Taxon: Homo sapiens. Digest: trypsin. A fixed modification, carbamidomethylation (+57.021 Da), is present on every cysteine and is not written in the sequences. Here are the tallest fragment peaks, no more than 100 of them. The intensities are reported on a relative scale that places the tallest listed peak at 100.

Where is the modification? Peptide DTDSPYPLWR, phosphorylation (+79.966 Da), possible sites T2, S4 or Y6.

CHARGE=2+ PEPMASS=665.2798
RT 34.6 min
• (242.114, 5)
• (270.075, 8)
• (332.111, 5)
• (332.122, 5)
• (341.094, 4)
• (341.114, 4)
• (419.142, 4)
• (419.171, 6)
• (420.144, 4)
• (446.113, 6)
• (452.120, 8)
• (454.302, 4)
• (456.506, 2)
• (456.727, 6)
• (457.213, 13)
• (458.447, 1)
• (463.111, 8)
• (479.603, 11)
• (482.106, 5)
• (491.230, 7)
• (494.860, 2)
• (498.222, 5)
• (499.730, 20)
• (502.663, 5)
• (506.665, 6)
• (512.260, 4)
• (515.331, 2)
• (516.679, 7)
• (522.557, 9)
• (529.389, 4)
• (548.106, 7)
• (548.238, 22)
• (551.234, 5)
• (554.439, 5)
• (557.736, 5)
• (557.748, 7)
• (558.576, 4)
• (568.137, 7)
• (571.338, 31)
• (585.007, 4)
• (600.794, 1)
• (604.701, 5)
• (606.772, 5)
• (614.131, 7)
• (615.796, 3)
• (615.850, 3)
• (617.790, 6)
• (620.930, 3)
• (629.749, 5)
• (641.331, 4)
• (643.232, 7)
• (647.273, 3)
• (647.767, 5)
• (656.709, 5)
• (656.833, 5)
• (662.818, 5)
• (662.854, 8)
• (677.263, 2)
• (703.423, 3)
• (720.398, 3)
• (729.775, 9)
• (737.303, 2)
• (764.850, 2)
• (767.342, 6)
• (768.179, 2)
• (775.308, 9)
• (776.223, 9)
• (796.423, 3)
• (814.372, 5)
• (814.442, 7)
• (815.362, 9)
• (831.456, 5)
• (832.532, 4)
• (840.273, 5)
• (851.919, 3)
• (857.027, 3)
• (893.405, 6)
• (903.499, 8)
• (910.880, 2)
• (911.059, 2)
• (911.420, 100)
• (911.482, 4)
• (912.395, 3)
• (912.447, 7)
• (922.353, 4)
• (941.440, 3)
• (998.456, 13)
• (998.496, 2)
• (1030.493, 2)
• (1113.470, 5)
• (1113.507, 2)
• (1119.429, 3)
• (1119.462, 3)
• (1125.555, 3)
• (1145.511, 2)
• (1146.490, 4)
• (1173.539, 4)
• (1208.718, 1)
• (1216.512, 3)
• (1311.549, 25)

ion(s): b4 at 419.142, y5 at 814.372 and y6 at 911.420 | fits: Y6 | does not fit: S4. y7++ at 499.730, y6 at 911.420 and y7 at 998.456 can be matched with the modification on Y6, but not with it on T2. The site of modification is Y6; the peptide is DTDSPY[Phospho]PLWR.

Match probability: 0.99
Identified fragments:
332.11: b3
419.14: b4
499.73: y7++
548.24: y8-H2O++
571.34: y4
814.37: y5
911.42: y6
998.46: y7
1113.47: y8